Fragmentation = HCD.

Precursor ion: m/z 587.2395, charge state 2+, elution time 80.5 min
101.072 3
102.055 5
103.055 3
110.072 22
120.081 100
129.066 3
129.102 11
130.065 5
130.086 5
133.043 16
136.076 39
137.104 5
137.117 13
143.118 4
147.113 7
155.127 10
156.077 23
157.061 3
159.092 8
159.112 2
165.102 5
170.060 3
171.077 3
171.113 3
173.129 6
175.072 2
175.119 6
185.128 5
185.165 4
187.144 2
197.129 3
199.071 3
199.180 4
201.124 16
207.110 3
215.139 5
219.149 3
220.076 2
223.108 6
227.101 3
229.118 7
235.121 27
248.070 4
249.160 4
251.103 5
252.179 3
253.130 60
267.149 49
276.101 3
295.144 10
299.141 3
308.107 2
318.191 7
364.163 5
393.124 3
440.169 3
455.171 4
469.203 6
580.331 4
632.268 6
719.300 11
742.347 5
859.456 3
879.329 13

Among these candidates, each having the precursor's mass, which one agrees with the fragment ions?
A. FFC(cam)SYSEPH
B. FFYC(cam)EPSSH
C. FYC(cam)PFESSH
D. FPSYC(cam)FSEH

A = FFC(cam)SYSEPH. Matched b and y ions by option: 9 for A, 4 for B, 1 for C and 1 for D.

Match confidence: 0.99
Fragment matches: 120.08 imm. F; 253.13 y2; 267.15 a2; 136.08 imm. Y; 235.12 y2-H2O; 156.08 y1; 110.07 imm. H; 133.04 imm. C(cam); 879.33 y7; 719.30 y6; 295.14 b2; 223.11 internal SY-CO; 632.27 y5; 469.20 y4; 102.06 imm. E; 251.10 internal SY; 364.16 y3-H2O; 248.07 internal C(cam)S; 455.17 b3; 440.17 y7(2+); 227.10 internal EP; 308.11 internal FC(cam); 220.08 internal C(cam)S-CO